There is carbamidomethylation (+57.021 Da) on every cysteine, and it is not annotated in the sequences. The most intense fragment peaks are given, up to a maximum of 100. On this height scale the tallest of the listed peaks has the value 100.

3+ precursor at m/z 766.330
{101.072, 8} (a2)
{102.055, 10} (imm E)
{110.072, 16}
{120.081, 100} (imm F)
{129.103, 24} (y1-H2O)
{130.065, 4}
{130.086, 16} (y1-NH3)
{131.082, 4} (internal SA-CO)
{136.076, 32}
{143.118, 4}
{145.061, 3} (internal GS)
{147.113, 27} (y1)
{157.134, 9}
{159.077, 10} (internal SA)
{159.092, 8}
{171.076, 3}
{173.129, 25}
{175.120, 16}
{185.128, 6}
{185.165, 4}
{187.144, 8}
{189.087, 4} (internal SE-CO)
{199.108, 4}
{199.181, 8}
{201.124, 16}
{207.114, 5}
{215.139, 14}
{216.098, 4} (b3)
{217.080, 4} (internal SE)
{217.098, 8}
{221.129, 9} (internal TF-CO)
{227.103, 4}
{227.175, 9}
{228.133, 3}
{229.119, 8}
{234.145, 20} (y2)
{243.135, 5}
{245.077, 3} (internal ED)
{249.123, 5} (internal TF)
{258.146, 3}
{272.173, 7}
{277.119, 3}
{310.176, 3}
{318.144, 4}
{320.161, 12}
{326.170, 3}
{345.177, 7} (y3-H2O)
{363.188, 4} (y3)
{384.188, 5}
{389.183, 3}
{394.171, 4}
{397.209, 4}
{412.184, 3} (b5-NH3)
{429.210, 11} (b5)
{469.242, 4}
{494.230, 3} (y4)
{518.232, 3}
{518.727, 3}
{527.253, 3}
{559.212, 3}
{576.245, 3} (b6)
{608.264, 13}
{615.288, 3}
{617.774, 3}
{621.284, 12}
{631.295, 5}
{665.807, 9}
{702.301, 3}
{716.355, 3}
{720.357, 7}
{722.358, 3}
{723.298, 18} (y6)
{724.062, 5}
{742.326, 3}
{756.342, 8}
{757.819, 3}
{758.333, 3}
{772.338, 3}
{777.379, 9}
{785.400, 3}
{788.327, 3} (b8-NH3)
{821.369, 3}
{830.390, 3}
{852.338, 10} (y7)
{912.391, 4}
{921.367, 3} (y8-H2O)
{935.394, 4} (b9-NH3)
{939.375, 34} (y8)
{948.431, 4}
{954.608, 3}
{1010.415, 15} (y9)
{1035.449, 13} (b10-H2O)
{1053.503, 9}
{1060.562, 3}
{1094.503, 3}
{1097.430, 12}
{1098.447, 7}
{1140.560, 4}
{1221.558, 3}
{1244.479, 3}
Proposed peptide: AGSNVM(+15.99)QTFTFSASEDNMESK
Reliability: confident
Calculated mass: 2295.9624 Da
Explained intensity: 46%
Source protein: S-methylmethionine--homocysteine S-methyltransferase BHMT2 (BHMT2, Q9H2M3)
Protein positions: 66-86
Precursor neutral mass: 2295.968 Da

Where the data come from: The material is from Homo sapiens. Experimental condition: method: Q Exactive, LC-MS/MS. Digest: trypsin. Dissociation method: HCD.